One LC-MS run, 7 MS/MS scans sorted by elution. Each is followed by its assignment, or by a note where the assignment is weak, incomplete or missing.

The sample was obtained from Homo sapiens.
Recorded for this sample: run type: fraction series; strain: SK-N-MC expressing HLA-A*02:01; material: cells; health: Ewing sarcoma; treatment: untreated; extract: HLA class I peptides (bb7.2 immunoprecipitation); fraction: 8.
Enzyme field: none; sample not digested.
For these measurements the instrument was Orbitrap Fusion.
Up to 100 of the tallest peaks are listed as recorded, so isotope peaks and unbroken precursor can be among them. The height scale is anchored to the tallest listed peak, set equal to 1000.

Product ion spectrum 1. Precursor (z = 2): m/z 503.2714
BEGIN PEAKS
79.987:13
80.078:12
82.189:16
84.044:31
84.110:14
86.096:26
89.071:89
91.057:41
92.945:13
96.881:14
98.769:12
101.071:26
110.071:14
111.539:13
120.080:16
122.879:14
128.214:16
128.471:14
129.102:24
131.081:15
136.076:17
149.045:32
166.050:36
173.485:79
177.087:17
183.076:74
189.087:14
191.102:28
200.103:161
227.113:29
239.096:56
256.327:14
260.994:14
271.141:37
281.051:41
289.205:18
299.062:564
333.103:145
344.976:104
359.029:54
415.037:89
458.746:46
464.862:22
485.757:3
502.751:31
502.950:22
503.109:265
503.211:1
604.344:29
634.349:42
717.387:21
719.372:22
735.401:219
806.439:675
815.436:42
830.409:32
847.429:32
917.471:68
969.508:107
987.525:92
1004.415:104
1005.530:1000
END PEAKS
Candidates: {"AQATSRLSTA": 0.95}
Precursor mass error: +3.2 ppm; Protein: Gephyrin (GPHN, Q9NQX3); Order taken from the database: A1-Q2, S5-S8
Fragment matches:
imm Q-NH3	84.044
imm L/I	86.096
imm Q	101.071
b2-NH3	183.076
y2	191.102
b2	200.103
b3	271.141
b9++	458.746
y6	634.349
y7-H2O	717.387
y7	735.401
y8	806.439
b8	815.436
y9-NH3	917.471
p	1005.530

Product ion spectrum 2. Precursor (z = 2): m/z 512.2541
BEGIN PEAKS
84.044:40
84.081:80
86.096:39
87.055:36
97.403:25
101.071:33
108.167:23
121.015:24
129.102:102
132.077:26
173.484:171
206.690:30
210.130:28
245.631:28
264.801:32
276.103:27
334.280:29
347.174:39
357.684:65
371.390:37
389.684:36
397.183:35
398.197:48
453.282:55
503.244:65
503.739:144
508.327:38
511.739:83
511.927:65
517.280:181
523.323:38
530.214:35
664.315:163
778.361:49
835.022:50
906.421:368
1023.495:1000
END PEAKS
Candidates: none found

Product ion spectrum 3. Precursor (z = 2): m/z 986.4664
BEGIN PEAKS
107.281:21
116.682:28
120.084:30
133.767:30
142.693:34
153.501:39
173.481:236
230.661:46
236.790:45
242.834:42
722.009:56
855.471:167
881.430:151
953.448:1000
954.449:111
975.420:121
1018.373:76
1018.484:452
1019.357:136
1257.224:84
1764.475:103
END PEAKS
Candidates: not identified

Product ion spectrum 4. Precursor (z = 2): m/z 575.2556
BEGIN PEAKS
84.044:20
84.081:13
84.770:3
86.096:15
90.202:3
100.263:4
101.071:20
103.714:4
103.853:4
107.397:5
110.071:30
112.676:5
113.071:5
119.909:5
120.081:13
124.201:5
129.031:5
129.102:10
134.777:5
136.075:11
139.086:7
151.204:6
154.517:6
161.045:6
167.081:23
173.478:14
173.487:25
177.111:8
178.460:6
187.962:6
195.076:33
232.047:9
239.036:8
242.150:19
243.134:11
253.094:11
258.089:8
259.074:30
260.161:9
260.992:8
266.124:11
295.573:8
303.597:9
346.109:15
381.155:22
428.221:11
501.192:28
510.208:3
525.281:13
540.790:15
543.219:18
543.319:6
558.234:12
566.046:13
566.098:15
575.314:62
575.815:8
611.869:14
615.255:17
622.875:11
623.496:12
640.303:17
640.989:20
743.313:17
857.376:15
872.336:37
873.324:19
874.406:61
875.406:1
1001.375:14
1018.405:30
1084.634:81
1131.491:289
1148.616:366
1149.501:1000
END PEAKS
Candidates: {"QM(+15.99)SFDHQQL": 0.90}
Precursor mass error: +4.0 ppm; Protein: Centrosomal protein of 57 kDa (CEP57, Q86XR8); Order taken from the database: Q1-M2, S3-F4, H6-Q7
Fragment matches:
imm Q-NH3	84.044
imm L/I	86.096
a1	101.071
imm H	110.071
imm F	120.081
y2-H2O	242.150
y2-NH3	243.134
b2-H2O	258.089
b2-NH3	259.074
y2	260.161
b3-NH3	346.109
b8-NH3++	501.192
b4	510.208
y4	525.281
y5	640.303
y7-NH3	857.376
b7-H2O	872.336
b7-NH3	873.324
y7	874.406
y7 isotope	875.406
b8-NH3	1001.375
b8	1018.405
p	1149.501

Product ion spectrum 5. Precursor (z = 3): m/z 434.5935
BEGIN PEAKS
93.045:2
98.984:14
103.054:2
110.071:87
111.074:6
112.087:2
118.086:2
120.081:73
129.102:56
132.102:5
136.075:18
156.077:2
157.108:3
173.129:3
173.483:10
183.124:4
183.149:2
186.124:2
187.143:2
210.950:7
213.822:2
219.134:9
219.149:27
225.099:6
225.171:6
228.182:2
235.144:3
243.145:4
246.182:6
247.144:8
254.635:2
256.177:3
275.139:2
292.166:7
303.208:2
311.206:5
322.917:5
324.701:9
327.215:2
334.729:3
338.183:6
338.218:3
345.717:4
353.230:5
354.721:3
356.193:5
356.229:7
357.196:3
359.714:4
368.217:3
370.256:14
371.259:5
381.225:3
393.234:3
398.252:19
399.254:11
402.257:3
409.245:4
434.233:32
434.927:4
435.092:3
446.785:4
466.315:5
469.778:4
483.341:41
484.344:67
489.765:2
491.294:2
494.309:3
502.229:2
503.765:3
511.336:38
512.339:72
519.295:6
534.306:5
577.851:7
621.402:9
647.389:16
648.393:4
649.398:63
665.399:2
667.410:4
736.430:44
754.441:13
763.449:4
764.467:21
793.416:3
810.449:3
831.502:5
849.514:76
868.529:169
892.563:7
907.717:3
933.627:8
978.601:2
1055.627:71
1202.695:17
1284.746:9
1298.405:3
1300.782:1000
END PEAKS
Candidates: {"FVYKGGKIYKV": 0.60}
Fragment matches:
y1	118.086
imm F	120.081
imm Y	136.075
a2	219.149
y2	246.182
b2	247.144
y6-NH3++	345.717
y3	409.245
y8++	446.785
y10++	577.851
y7	764.467
y8	892.563
y9	1055.627

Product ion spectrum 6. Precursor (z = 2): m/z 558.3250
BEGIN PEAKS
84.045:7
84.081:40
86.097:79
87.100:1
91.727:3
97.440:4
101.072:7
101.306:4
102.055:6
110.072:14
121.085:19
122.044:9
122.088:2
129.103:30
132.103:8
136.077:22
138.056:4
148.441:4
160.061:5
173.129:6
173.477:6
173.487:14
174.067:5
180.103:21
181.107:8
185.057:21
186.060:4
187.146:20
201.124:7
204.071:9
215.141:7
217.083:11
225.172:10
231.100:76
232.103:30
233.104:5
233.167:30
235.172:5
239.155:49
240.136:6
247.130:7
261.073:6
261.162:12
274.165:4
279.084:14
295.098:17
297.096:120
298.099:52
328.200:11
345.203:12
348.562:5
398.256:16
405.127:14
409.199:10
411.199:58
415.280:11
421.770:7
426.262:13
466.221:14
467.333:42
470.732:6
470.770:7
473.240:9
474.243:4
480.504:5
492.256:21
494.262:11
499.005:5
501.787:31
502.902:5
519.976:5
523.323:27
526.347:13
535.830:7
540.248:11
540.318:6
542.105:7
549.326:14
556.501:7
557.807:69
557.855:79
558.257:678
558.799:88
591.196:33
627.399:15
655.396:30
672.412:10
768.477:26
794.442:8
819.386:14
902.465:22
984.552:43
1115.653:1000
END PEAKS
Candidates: {"RIQKELTDL": 0.75}
Fragment matches:
imm E-H2O	84.045
imm K-NH3	84.081
imm L/I	86.097
imm L/I isotope	87.100
imm Q	101.072
imm E	102.055
y1	132.103
y2	247.130
b5++	328.200
b3	398.256
b7-H2O++	426.262
b4	526.347
p-H2O++	549.326
a5	627.399
b5	655.396
b6	768.477
b8	984.552
p	1115.653

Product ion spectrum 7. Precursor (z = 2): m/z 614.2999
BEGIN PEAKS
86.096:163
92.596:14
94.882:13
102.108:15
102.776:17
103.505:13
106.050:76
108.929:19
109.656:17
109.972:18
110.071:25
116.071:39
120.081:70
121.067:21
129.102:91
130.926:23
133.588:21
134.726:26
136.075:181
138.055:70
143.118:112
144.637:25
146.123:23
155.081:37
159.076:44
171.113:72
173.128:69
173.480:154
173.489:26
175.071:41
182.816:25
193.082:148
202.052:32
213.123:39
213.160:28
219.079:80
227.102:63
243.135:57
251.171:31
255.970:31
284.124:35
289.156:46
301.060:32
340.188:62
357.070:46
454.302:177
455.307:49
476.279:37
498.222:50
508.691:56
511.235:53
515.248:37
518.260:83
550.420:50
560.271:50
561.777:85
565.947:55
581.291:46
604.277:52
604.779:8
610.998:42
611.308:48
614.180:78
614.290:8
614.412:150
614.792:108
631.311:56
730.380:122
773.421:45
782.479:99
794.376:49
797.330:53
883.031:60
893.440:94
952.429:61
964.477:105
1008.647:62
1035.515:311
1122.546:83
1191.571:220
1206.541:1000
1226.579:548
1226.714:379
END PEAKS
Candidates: {"AVYGPELYAASS": 0.98}
Precursor mass error: +2.7 ppm; Protein: RNA binding protein fox-1 homolog 2 (RBFOX2, O43251); Order taken from the database: A1-V2, Y3-E6
Fragment matches:
imm L/I	86.096
y1	106.050
imm Y	136.075
a2	143.118
b2	171.113
y2-H2O	175.071
y2	193.082
internal GPE	284.124
internal PEL	340.188
y5	498.222
y6	611.308
b7	730.380
b8	893.440
b9	964.477
b10	1035.515
b11	1122.546